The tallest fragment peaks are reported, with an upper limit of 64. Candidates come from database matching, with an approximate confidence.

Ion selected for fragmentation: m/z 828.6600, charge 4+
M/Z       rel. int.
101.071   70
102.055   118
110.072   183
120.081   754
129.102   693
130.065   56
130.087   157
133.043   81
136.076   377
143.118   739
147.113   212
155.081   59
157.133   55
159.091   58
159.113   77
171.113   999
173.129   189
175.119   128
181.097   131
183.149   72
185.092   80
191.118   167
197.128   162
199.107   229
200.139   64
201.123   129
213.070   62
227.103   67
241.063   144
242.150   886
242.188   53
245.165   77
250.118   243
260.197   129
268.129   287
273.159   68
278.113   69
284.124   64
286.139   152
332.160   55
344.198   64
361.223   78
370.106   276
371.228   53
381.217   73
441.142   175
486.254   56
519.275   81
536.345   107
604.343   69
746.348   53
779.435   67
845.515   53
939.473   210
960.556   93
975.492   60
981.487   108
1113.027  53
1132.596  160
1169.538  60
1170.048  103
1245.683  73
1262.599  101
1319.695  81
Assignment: GIAFPTSISVNN[Deamidated]C[Carbamidomethyl]VC[Carbamidomethyl]HFSPLKSDQDYILK
Estimated confidence: 0.50
Close rivals: GIAFPTSISVNNC[Carbamidomethyl]VC[Carbamidomethyl]HFSPLKSDQDYILK via the M+1 peak (confidence 0.30); GIAFPTSISVN[Deamidated]NC[Carbamidomethyl]VC[Carbamidomethyl]HFSPLKSDQDYILK (confidence 0.10)
From protein: Proliferation-associated protein 2G4 (PA2G4, Q9UQ80)
Annotation, taking the likeliest candidate: 101.071 Imm-Q | 110.072 Imm-H | 120.081 Imm-F | 129.102 y1-H2O+ | 130.087 y1-NH3+ | 133.043 Imm-C(cam) | 136.076 Imm-Y | 143.118 a2+ | 147.113 y1+ | 171.113 b2+ | 173.129 internal-SI-CO | 181.097 internal-PT-H2O | 185.092 internal-SP | 199.107 internal-PT | 201.123 internal-SI | 242.150 b3+ | 242.188 y2-H2O+ | 260.197 y2+ | 268.129 internal-PTS-H2O | 286.139 internal-PTS | 332.160 internal-FSP | 381.217 y6-H2O++ | 486.254 internal-PTSIS | 536.345 y4+ | 779.435 y6+ | 975.492 y16++ | 981.487 y8+ | 1113.027 y18++ | 1170.048 y19++

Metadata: Source species: Homo sapiens. Conditions of this sample: material: peripheral blood mononuclear cells; treatment: inflammatory stimulation; extract: nuclear proteins; method: Q Exactive LC-MS/MS. Protease used: trypsin. Fragmentation mode: HCD.